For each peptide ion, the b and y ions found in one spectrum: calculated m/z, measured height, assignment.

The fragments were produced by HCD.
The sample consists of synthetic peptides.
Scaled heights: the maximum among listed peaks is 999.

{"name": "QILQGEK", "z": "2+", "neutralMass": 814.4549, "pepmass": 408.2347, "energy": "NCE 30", "ms2": {"669.357": [100, "b6+"], "574.320": [639, "y5+"], "461.235": [225, "y4+"], "355.234": [66, "b3+"], "333.177": [725, "y3+"], "287.663": [33, "y5++"], "276.155": [140, "y2+"], "242.150": [189, "b2+"], "147.113": [999, "y1+"]}}

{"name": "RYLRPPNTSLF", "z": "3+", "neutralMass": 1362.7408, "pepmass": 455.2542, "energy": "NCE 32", "ms2": {"1085.585": [28, "b9+"], "678.346": [42, "y6+"], "599.838": [369, "b10++"], "589.357": [24, "b4+"], "543.296": [957, "b9++"], "499.780": [145, "b8++"], "449.256": [98, "b7++"], "343.708": [23, "b5++"], "295.182": [30, "b4++"], "279.170": [30, "y2+"], "166.086": [999, "y1+"]}}

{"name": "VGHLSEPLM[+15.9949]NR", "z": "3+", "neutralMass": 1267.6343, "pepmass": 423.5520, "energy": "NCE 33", "ms2": {"833.452": [29, "b8+"], "720.367": [54, "b7+"], "646.334": [260, "y5+"], "623.315": [372, "b6+"], "585.290": [20, "y10++"], "549.281": [392, "y4+"], "494.272": [166, "b5+"], "436.197": [999, "y3+"], "417.229": [79, "b8++"], "407.240": [182, "b4+"], "360.687": [218, "b7++"], "323.671": [406, "y5++"], "312.161": [59, "b6++"], "294.156": [498, "b3+"], "289.162": [257, "y2+"], "218.602": [12, "y3++"], "175.119": [180, "y1+"], "157.097": [24, "b2+"]}}

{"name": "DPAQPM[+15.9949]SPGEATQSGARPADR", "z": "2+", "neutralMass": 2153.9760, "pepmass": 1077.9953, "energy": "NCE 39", "ms2": {"1020.482": [206, "y20++"], "750.363": [238, "y15++"], "706.847": [376, "y14++"], "565.289": [78, "y11++"], "458.236": [437, "y4+"], "412.183": [110, "b4+"], "284.124": [523, "b3+"], "213.087": [322, "b2+"], "175.119": [999, "y1+"]}}

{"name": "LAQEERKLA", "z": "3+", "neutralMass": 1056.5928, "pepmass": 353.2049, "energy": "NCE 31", "ms2": {"873.479": [90, "y7+"], "855.468": [23, "b7+"], "745.420": [999, "y6+"], "616.378": [355, "y5+"], "487.335": [147, "y4+"], "472.762": [136, "y8++"], "437.243": [91, "y7++"], "428.238": [558, "b7++"], "331.234": [75, "y3+"], "244.171": [19, "y4++"], "203.139": [122, "y2+"], "185.128": [59, "b2+"]}}

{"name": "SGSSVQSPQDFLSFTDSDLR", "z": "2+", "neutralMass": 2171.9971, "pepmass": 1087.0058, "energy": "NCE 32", "ms2": {"1755.818": [121, "y15+"], "1627.760": [483, "y14+"], "1540.728": [999, "y13+"], "1443.675": [64, "y12+"], "1315.616": [229, "y11+"], "1200.589": [363, "y10+"], "1053.521": [305, "y9+"], "940.437": [659, "y8+"], "853.405": [219, "y7+"], "770.868": [109, "y13++"], "706.337": [245, "y6+"], "633.284": [101, "b7+"], "605.289": [140, "y5+"], "546.252": [65, "b6+"], "490.262": [392, "y4+"], "418.193": [157, "b5+"], "319.125": [154, "b4+"], "288.203": [822, "y2+"], "232.093": [95, "b3+"], "175.119": [176, "y1+"], "145.061": [48, "b2+"]}}

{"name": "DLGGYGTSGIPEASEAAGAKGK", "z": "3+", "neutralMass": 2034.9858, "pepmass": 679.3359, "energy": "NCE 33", "ms2": {"1372.707": [33, "y15+"], "1285.675": [46, "y14+"], "1228.653": [23, "y13+"], "1115.569": [999, "y12+"], "1018.516": [48, "y11+"], "921.431": [15, "b10+"], "904.445": [83, "y20++"], "889.474": [118, "y10+"], "875.934": [18, "y19++"], "847.423": [19, "y18++"], "818.437": [106, "y9+"], "808.347": [13, "b9+"], "765.892": [56, "y17++"], "737.381": [21, "y16++"], "731.405": [53, "y8+"], "686.857": [41, "y15++"], "664.294": [7, "b7+"], "643.341": [22, "y14++"], "614.830": [18, "y13++"], "602.362": [97, "y7+"], "563.246": [17, "b6+"], "558.288": [442, "y12++"], "531.325": [80, "y6+"], "509.762": [11, "y11++"], "506.225": [24, "b5+"], "460.288": [73, "y5+"], "445.241": [13, "y10++"], "409.722": [12, "y9++"], "403.266": [16, "y4+"], "343.161": [112, "b4+"], "332.229": [36, "y3+"], "301.685": [6, "y7++"], "286.140": [64, "b3+"], "229.118": [159, "b2+"], "204.134": [44, "y2+"], "147.113": [17, "y1+"]}}

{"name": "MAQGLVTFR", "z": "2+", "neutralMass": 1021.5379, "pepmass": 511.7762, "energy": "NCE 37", "ms2": {"891.505": [287, "y8+"], "820.468": [468, "y7+"], "692.409": [999, "y6+"], "635.388": [204, "y5+"], "522.303": [425, "y4+"], "423.235": [437, "y3+"], "388.165": [27, "b4+"], "331.143": [57, "b3+"], "322.187": [129, "y2+"], "203.085": [170, "b2+"], "175.119": [248, "y1+"]}}

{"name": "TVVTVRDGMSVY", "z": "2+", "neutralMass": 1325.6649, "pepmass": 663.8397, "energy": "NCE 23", "ms2": {"1225.625": [10, "y11+"], "1145.598": [421, "b11+"], "1126.556": [999, "y10+"], "1046.530": [522, "b10+"], "1027.488": [588, "y9+"], "959.498": [277, "b9+"], "926.440": [161, "y8+"], "827.372": [183, "y7+"], "771.436": [28, "b7+"], "671.271": [16, "y6+"], "656.409": [71, "b6+"], "573.303": [84, "b11++"], "563.782": [111, "y10++"], "523.769": [187, "b10++"], "500.308": [10, "b5+"], "499.222": [16, "y4+"], "480.253": [74, "b9++"], "401.239": [64, "b4+"], "368.182": [55, "y3+"], "300.192": [203, "b3+"], "281.150": [177, "y2+"], "201.123": [724, "b2+"], "182.081": [369, "y1+"]}}

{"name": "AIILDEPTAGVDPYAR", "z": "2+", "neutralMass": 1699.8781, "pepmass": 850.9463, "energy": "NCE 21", "ms2": {"1526.774": [9, "b15+"], "1516.764": [27, "y14+"], "1455.737": [9, "b14+"], "1403.680": [140, "y13+"], "1290.596": [301, "y12+"], "1195.620": [57, "b12+"], "1175.569": [181, "y11+"], "1080.594": [97, "b11+"], "1046.526": [999, "y10+"], "981.525": [30, "b10+"], "949.474": [46, "y9+"], "924.504": [107, "b9+"], "853.467": [31, "b8+"], "848.426": [70, "y8+"], "815.428": [9, "y15++"], "777.389": [284, "y7+"], "758.886": [339, "y14++"], "752.419": [19, "b7+"], "720.367": [46, "y6+"], "702.344": [191, "y13++"], "655.366": [437, "b6+"], "645.802": [11, "y12++"], "621.299": [239, "y5+"], "588.288": [34, "y11++"], "526.324": [157, "b5+"], "523.767": [61, "y10++"], "506.272": [275, "y4+"], "411.297": [161, "b4+"], "409.219": [9, "y3+"], "298.213": [406, "b3+"], "246.156": [27, "y2+"], "185.128": [128, "b2+"], "175.119": [28, "y1+"]}}

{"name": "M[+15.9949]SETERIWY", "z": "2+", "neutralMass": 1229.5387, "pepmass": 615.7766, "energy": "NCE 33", "ms2": {"1083.510": [496, "y8+"], "1049.472": [118, "b8+"], "996.479": [643, "y7+"], "867.436": [999, "y6+"], "863.393": [438, "b7+"], "766.388": [306, "y5+"], "750.309": [349, "b6+"], "637.346": [235, "y4+"], "525.240": [50, "b8++"], "432.200": [55, "b7++"], "375.658": [179, "b6++"], "368.160": [230, "y2+"], "364.117": [183, "b3+"], "235.075": [444, "b2+"], "182.081": [459, "y1+"]}}

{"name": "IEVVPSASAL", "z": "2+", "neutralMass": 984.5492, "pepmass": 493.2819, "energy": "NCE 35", "ms2": {"696.393": [161, "b7+"], "644.361": [175, "y7+"], "545.293": [65, "y6+"], "441.271": [180, "b4+"], "342.202": [297, "b3+"], "243.134": [427, "b2+"], "203.139": [267, "y2+"], "132.102": [999, "y1+"]}}